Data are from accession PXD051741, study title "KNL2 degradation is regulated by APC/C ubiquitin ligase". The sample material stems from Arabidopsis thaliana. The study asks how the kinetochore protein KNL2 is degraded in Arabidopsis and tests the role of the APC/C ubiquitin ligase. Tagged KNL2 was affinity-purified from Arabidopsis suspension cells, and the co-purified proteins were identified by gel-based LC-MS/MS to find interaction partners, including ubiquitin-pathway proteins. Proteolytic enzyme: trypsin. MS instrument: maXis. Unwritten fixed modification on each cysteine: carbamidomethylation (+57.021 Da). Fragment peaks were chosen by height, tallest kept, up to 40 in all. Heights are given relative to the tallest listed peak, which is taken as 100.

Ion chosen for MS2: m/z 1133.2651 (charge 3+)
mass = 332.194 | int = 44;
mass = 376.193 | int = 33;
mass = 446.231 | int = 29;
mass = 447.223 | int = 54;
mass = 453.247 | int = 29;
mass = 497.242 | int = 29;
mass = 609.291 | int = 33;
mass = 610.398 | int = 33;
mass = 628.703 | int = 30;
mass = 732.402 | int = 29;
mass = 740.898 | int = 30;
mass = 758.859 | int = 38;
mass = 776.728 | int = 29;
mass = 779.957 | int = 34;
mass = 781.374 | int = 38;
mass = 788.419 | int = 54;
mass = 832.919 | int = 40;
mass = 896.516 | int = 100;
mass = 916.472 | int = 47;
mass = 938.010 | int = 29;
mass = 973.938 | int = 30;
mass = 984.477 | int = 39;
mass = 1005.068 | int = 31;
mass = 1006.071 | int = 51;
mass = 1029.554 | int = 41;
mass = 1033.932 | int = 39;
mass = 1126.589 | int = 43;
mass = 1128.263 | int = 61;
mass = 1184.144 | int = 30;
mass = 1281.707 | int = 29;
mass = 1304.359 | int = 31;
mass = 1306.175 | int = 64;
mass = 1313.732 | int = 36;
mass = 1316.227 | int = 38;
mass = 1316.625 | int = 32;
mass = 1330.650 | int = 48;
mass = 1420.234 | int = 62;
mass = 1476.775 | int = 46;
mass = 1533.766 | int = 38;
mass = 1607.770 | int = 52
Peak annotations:
m/z 332.194: y3 +GQK
m/z 446.231: y4 +N
m/z 916.472: y8
m/z 1029.554: y9 +L
m/z 1330.650: y11 +DW
m/z 1281.707: b11
m/z 740.898: b13^2 +QA
m/z 896.516: b16^2 +VIV
m/z 1306.175: b22^2
m/z 1420.234: b24^2 +DI
m/z 1476.775: b25^2 +I
m/z 732.402: b13-NH3^2
Peptide: KLDDNEIQLLVQAVIVFEDWLEDIINGQK, 0.90
Elemental formula: C154H245N37O49
Monoisotopic mass: 3396.7817 Da
Precursor mass error: -2.4 ppm
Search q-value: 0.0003
Observed mass: 3396.773 Da
Residues the ladder does not order: K1-V11, Q12-A13, V14-V16, F17-E18, D19-W20, D23-I24, G27-K29